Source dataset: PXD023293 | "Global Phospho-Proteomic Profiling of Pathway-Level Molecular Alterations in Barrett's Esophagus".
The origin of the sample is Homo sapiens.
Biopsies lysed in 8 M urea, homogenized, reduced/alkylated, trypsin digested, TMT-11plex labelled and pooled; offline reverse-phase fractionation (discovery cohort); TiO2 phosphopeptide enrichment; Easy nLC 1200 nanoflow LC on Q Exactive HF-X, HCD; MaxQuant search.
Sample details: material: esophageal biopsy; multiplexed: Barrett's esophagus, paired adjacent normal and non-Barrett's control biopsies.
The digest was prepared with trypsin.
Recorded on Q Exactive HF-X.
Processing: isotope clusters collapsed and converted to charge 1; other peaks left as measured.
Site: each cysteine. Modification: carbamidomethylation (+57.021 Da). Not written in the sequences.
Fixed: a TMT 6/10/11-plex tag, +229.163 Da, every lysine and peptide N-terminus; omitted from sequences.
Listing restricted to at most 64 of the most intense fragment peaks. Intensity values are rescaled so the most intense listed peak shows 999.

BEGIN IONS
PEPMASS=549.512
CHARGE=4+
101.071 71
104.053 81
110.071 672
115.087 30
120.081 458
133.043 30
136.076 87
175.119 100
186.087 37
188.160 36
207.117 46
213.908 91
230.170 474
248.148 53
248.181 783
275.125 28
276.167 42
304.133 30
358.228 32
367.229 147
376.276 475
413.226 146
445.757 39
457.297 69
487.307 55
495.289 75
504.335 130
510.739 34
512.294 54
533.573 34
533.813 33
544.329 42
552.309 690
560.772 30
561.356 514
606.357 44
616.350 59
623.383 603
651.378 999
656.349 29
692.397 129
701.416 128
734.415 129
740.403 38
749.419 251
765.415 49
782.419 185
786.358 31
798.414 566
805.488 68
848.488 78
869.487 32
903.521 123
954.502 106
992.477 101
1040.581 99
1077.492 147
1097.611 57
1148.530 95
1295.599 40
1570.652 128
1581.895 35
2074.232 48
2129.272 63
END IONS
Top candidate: VHCCPHGAFCDLVHTR (highly likely, 95%)
Elemental formula: C90[13C]4H144N29[15N]O25S3; Calculated monoisotopic mass: 2194.0186 Da; Intensity explained: 25%; Bonds covered: 11 of 15; Protein: Progranulin (GRN, P28799); Taxon: Homo sapiens; Precursor neutral mass: 2194.019 Da
Labelled peaks: y(1) 175.12; y(2) 276.17; y(3) 413.23; y(3)²⁺ 207.12; y(4) 512.29; y(6) 740.40; b(4) 786.36; b(6)²⁺ 510.74; b(7) 1077.49; b(8) 1148.53; b(9) 1295.60; b(11) 1570.65; imm(H) 110.07; imm(F) 120.08; imm(C(cam)) 133.04; cleaved tag 230.17